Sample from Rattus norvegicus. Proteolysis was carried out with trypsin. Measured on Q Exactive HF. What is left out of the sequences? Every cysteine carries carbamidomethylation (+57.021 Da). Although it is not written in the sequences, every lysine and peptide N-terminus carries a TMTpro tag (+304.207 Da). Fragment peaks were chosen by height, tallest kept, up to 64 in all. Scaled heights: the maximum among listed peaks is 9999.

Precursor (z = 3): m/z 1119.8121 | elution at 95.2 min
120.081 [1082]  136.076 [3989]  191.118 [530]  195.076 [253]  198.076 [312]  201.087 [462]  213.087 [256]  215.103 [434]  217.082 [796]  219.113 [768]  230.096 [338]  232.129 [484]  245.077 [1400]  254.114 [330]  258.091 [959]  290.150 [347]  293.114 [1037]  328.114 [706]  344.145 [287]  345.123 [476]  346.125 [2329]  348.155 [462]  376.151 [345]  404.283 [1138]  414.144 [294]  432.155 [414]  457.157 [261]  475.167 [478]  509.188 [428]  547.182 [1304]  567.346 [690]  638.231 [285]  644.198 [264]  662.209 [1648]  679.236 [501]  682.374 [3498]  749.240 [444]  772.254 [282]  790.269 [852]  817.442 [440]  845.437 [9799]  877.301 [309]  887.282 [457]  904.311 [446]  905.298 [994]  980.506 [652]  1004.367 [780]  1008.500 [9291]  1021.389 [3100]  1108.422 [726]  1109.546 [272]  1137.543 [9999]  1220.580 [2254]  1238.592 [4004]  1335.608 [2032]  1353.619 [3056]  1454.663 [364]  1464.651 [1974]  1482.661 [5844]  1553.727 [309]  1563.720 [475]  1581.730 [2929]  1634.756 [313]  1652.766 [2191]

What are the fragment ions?
232.129 is y2, 1021.389 is y9, 1108.422 is y10, 404.283 is b1, 567.346 is b2, 682.374 is b3, 845.437 is b4, 1008.500 is b5, 1137.543 is b6, 1238.592 is b7, 1353.619 is b8, 1482.661 is b9, 1581.730 is b10, 1652.766 is b11, 215.103 is y2-17, 1004.367 is y9-17, 1220.580 is b7-18, 1335.608 is b8-18, 1464.651 is b9-18, 1563.720 is b10-18, 1634.756 is b11-18, 817.442 is a4, 980.506 is a5, 1109.546 is a6, 1454.663 is a9, 1553.727 is a10, 191.118 is int. AF-28, 201.087 is int. AE, 217.082 is int. TD, 219.113 is int. AF, 230.096 is int. PC-28, 245.077 is int. DE, 258.091 is int. PC, 290.150 is int. AFA, 293.114 is int. YE, 328.114 is int. ETD-18, 344.145 is int. DEV, 345.123 is int. SPC, 346.125 is int. ETD, 348.155 is int. FAE, 432.155 is int. SSPC, 475.167 is int. ETDE, 509.188 is int. YETD, 547.182 is int. PCSSD, 662.209 is int. PCSSDD, 120.081 is immonium F, 136.076 is immonium Y

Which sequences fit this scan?
VYDYYETDEVAFAEYSSPCSSDDQNV
ID confidence: very high, 99%
Also possible: none

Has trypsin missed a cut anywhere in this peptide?
None.

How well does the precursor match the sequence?
Error in ppm: -0.2 (calculated m/z 1119.8123).

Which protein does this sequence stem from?
Alpha-1-inhibitor 3 (A1i3, P14046), residues 1452 to 1477; the same sequence is also encoded elsewhere (other genes: 1).

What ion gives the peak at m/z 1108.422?
m/z 1108.422, ion y10, the last 10 residues (SPCSSDDQNV), charge 1+.